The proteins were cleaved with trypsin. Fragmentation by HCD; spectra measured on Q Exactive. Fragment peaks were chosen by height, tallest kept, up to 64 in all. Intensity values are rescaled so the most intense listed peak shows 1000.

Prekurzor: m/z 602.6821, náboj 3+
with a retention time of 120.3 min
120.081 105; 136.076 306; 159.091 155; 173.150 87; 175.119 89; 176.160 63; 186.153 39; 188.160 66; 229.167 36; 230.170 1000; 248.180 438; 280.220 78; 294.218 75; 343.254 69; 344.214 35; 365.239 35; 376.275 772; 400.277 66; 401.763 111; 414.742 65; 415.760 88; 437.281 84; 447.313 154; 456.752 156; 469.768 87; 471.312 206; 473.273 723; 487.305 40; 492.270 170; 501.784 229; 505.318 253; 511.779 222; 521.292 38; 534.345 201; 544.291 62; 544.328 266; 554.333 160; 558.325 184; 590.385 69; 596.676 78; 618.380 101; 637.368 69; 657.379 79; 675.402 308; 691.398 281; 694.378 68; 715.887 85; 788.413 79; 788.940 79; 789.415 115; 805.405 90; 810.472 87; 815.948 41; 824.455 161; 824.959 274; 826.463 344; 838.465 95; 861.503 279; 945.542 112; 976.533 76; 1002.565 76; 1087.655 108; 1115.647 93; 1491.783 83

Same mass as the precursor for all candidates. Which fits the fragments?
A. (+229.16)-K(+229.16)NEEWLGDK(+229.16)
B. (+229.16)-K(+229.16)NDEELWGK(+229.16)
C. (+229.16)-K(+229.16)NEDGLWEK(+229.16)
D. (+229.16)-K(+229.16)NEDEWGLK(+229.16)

The answer is (+229.16)-K(+229.16)NEDGLWEK(+229.16), option C. Looking at matched b and y ions, we get 5 for A, 6 for B, 14 for C and 8 for D.

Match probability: 99%
Annotation: 159.091 = Imm-W, 230.170 = tag ion, 294.218 = b1++, 376.275 = y1, 415.760 = b3++, 473.273 = b4++, 487.305 = y2-H2O, 501.784 = b5++, 505.318 = y2, 558.325 = b6++, 596.676 = precursor-H2O+++, 691.398 = y3, 715.887 = b8++, 861.503 = y5, 945.542 = b4, 976.533 = y6, 1002.565 = b5, 1087.655 = a6, 1115.647 = b6